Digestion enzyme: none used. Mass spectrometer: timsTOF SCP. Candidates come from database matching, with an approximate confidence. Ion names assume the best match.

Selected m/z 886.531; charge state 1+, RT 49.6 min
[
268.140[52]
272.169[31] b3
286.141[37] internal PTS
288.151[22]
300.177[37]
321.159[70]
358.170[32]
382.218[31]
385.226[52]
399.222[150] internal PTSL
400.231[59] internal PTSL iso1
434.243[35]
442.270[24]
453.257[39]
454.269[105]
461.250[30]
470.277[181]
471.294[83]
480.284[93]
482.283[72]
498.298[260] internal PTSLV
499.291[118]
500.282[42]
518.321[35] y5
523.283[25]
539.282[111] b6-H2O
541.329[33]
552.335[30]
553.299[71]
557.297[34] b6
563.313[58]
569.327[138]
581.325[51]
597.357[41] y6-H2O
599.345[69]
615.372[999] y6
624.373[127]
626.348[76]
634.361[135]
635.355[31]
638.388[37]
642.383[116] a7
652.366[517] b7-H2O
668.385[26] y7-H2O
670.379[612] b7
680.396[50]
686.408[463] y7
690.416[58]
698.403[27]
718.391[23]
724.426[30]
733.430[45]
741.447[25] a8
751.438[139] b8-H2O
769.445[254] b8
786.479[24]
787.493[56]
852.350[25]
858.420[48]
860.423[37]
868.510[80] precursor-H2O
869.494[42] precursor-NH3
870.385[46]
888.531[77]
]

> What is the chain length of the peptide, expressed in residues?
9 residues.

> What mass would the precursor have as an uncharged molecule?
885.524 Da, obtained as 1 × (m/z − 1.00728).

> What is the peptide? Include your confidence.
TVAPTSLVV (high)

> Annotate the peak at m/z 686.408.
Peak at m/z 686.408, assigned y7: the last 7 residues (APTSLVV), charge 1+.

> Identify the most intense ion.
For m/z 615.372, the assignment is y6: the last 6 residues (PTSLVV), charge 1+.